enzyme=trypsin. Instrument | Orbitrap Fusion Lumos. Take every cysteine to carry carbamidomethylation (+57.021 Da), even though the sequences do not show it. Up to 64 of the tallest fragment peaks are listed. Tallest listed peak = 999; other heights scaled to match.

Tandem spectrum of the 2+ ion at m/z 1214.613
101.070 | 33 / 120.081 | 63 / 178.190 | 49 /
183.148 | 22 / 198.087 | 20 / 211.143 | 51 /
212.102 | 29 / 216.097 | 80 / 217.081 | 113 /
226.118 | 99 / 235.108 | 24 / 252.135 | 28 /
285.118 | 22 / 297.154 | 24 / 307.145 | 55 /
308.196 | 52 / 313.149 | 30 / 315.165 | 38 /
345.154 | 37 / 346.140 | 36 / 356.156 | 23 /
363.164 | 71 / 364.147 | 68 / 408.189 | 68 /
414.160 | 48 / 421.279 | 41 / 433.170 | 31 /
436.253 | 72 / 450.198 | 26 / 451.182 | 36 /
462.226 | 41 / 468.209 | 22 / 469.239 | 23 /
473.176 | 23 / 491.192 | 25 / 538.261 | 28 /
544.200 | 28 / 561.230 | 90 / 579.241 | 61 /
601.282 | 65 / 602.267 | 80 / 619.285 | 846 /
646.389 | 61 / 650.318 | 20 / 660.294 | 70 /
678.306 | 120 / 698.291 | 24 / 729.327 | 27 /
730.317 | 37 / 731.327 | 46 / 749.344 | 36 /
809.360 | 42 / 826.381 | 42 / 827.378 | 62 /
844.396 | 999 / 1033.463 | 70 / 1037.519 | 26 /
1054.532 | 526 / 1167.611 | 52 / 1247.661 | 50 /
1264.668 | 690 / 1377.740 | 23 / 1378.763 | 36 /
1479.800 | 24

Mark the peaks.
307.145 y2 +CK; 408.189 y3 +T; 619.285 y5 +PN; 844.396 y7 +PQ; 1054.532 y9 +PL; 1167.611 y10 +L; 1264.668 y11 +P; 1377.740 y12 +I; 217.081 b2 +SE; 364.147 b3 +F; 451.182 b4 +S; 579.241 b5 +Q; 678.306 b6 +V; 749.344 b7 +A; 601.282 y5-H2O; 729.327 y6-H2O; 730.317 y6-NH3; 826.381 y7-H2O; 827.378 y7-NH3; 346.140 b3-H2O; 433.170 b4-H2O; 561.230 b5-H2O; 660.294 b6-H2O; 731.327 b7-H2O; 1033.463 b10-H2O; 183.148 internal IP-CO; 198.087 internal SQ-H2O; 211.143 internal IP; 212.102 internal PN; 216.097 internal SQ; 226.118 internal PQ; 235.108 internal FS; 297.154 internal SQV-H2O; 308.196 internal PLP; 313.149 internal PNT; 315.165 internal SQV; 345.154 internal FSQ-H2O; 363.164 internal FSQ; 421.279 internal IPLP; 436.253 internal PLPQ; 473.176 internal PNTC; 538.261 internal PQPNT; 646.389 internal PLPLPQ; 698.291 internal PQPNTC; 101.070 imm Q; 120.081 imm F

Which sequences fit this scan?
  SEFSQVASNTIPLPLPQPNTCK, 99%

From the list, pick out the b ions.
b2, b3, b4, b5, b6 and b7.

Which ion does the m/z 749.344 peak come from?
Peak at m/z 749.344, assigned b7: the first 7 residues (SEFSQVA), charge 1+.